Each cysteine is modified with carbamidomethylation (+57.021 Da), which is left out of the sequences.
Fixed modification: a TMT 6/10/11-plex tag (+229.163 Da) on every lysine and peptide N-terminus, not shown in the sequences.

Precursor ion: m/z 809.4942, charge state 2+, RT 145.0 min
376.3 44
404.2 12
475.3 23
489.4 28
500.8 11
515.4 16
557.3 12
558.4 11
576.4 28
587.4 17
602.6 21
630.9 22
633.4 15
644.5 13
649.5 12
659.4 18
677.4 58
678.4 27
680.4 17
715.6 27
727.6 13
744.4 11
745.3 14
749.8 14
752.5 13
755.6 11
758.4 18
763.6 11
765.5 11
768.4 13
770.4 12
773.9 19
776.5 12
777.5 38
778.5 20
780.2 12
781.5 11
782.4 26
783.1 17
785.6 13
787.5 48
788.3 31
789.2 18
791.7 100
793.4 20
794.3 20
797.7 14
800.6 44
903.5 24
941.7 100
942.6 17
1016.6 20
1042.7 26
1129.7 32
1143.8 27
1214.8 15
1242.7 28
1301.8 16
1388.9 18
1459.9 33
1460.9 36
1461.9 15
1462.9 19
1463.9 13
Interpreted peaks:
mz,ion
376.3,y1 or a2
404.2,b2
475.3,b3
489.4,y2
576.4,b4
602.6,y3
649.5,a5
659.4,b5-H2O
677.4,b5
678.4,b5 isotope
715.6,y4
800.6,parent-H2O++
903.5,b7
941.7,y6
942.6,y6 isotope
1016.6,b8
1042.7,y7
1129.7,b9
1143.8,y8
1214.8,y9
1242.7,b10
1301.8,y10
Assignment: SSATTPELLLK
Est. probability: 99%
Mods: only the fixed ones | Intensity explained: 44% | Bonds covered: 9 of 10 | Protein: Cytoplasmic dynein 1 heavy chain 1 (Dync1h1, Q9JHU4) | Residues: 2621-2631 | Observed mass: 1616.974 Da | Cleavage: one end was not made by the enzyme | Order not shown by the fragments: P6-E7

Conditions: Derived from Mus musculus. Proteolysis: trypsin. Recorded with CID fragmentation (instrument: Orbitrap Fusion Lumos). MS2 resolution: low (0.5 m/z tolerance).